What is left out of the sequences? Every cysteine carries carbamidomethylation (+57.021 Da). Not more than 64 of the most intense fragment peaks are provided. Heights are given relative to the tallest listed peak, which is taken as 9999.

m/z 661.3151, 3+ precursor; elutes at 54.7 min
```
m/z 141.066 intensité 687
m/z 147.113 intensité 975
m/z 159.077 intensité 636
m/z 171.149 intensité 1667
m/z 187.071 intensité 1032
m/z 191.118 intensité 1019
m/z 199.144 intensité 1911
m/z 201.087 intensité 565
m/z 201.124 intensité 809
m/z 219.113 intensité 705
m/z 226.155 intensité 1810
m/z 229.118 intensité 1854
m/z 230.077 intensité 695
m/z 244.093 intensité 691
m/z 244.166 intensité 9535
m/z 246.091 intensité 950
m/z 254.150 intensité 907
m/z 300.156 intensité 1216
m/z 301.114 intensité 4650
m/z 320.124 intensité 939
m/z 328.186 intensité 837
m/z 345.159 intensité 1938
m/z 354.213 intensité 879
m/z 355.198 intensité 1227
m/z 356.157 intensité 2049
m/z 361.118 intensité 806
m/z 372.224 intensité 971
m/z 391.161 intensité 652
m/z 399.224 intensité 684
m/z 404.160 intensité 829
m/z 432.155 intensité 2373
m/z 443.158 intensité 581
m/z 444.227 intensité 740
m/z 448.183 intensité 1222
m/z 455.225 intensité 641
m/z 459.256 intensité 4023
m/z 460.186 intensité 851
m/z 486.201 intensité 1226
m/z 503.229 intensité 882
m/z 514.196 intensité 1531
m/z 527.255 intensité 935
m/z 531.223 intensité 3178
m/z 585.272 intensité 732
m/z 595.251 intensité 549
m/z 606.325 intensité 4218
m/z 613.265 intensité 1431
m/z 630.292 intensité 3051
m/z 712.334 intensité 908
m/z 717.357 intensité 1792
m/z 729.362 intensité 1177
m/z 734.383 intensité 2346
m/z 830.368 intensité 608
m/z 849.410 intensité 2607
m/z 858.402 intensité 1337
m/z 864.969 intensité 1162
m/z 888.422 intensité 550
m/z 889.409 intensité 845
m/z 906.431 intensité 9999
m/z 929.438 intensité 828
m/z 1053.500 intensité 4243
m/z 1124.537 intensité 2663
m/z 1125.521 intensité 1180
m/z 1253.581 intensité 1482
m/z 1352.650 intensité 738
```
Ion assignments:
147.113,y1
159.077,a2
171.149,VV-CO internal
187.071,b2
191.118,AF-CO internal
199.144,VV internal
201.087,EA internal
201.124,VE-CO internal
219.113,AF internal
226.155,y2-H2O
229.118,VE internal
230.077,DN internal
244.093,DQ internal
244.166,y2
246.091,NM internal
300.156,VEA internal
301.114,b3
320.124,FGD internal
328.186,VVE internal
345.159,NMV internal
354.213,y3-H2O
355.198,y3-NH3
361.118,DNM internal
372.224,y3
391.161,DQF internal
399.224,VVEA internal
404.160,a4
432.155,b4
444.227,NMVV internal
448.183,FGDQ internal
459.256,y4
460.186,DNMV internal
503.229,a5
514.196,b5-NH3
527.255,y9 2+
531.223,b5
606.325,y5
613.265,b6-NH3
630.292,b6
712.334,b7-NH3
717.357,y6-NH3
729.362,b7
734.383,y6
849.410,y7
858.402,b8
888.422,y8-H2O
889.409,y8-NH3
906.431,y8
929.438,b9
1053.500,y9
1124.537,y10
1253.581,y11
1352.650,y12
Sequences that fit:
  ADNMVVVEAFGDQFSQPK 99%
Modifications: none | Elemental formula: C87H132N22O29S | Monoisotopic mass: 1980.9251 Da | Mass error: -0.8 ppm | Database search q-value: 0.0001 | Source protein: Large ribosomal subunit protein uL4 (rplD, P73319) | Residues: 118-135 | Protein's organism: Synechocystis sp. | Precursor neutral mass: 1980.923 Da

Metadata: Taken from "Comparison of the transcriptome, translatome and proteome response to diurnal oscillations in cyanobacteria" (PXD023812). In terms of species, the sample is from Synechocystis sp. PCC 6803 substr. GT-I. Recorded for this sample: strain: PCC 6803 substrain GT-I; material: cells; medium: BG-11; setting: turbidostat photobioreactor, artificial day-night light regime, 7% CO2. The digestion used trypsin. Instrument = Q Exactive HF; fragmentation = HCD.